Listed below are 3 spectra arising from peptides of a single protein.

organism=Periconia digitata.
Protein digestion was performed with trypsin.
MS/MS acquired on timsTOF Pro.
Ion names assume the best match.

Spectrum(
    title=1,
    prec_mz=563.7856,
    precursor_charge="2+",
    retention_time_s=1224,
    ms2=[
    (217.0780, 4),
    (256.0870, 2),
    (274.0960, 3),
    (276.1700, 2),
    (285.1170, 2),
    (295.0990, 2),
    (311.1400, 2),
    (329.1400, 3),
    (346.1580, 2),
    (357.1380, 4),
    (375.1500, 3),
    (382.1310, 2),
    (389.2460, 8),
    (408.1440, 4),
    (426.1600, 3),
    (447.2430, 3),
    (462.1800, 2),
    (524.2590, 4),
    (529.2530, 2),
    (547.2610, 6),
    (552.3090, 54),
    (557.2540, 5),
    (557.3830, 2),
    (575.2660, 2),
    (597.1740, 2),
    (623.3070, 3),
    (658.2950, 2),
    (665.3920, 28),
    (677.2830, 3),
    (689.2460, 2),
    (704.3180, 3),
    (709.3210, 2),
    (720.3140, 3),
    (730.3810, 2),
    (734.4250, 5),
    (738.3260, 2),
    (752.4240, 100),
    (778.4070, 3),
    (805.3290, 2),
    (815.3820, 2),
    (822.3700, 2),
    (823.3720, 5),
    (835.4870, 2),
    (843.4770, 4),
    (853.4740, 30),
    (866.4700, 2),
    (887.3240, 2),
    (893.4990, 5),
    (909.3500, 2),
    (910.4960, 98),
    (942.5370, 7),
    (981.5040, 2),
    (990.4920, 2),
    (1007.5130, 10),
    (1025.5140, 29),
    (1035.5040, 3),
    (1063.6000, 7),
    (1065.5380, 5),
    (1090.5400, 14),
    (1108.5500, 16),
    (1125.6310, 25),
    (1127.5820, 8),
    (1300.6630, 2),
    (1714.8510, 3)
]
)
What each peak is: 276.1700 (y2 +TR); 389.2460 (y3 +L); 552.3090 (y4 +Y); 665.3920 (y5 +L); 752.4240 (y6 +S); 853.4740 (y7 +T); 910.4960 (y8 +G); 1025.5140 (y9 +D); 217.0780 (b2 +TD); 375.1500 (b4 +GT); 462.1800 (b5 +S); 575.2660 (b6 +L); 738.3260 (b7 +Y); 734.4250 (y6-H2O); 447.2430 (y8-NH3^2); 1007.5130 (y9-H2O); 256.0870 (b3-H2O); 357.1380 (b4-H2O); 557.2540 (b6-H2O); 720.3140 (b7-H2O)
Best hit: TDGTSLYLTR, probability 0.99

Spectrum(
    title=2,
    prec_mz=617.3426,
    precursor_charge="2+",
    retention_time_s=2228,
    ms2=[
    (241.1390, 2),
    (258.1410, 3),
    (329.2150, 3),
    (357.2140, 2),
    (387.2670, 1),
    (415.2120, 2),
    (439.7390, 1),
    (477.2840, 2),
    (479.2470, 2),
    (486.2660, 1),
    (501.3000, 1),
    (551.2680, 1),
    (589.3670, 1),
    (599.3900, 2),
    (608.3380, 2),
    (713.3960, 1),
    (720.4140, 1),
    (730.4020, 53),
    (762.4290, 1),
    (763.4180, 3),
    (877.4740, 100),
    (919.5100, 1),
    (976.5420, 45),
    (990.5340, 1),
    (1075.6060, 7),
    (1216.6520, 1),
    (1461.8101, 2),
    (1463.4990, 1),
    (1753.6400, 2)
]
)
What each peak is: 387.2670 (y3 +VLR); 730.4020 (y6 +LDD); 877.4740 (y7 +F); 976.5420 (y8 +V); 1075.6060 (y9 +V); 258.1410 (b3 +GTV); 357.2140 (b4 +V); 486.2660 (b5-H2O); 329.2150 (a4); 608.3380 (p-H2O^2)
Best hit: GTVVFLDDVLR, probability 0.99

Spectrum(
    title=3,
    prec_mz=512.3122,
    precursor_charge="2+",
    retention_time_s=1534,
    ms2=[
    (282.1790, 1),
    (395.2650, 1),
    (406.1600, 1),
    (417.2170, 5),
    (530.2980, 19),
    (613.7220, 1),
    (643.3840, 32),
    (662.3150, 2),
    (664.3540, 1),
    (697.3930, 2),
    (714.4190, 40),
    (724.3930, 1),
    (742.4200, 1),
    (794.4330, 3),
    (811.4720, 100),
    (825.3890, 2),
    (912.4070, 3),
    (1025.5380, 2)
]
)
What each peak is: 417.2170 (y3 +QNR); 530.2980 (y4 +L); 643.3840 (y5 +I); 714.4190 (y6 +A); 811.4720 (y7 +P); 697.3930 (y6-NH3); 282.1790 (IPA internal); 395.2650 (IPAI internal)
Best hit: VIPAILQNR, probability 0.99

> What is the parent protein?
arginine--tRNA ligase (PDIGIT_LOCUS2517, A0A9W4XI94).

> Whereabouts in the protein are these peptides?
VIPAILQNR (154-162), TDGTSLYLTR (399-408), GTVVFLDDVLR (472-482).

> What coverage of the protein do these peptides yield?
covered=30; length=665 residues; coverage=5%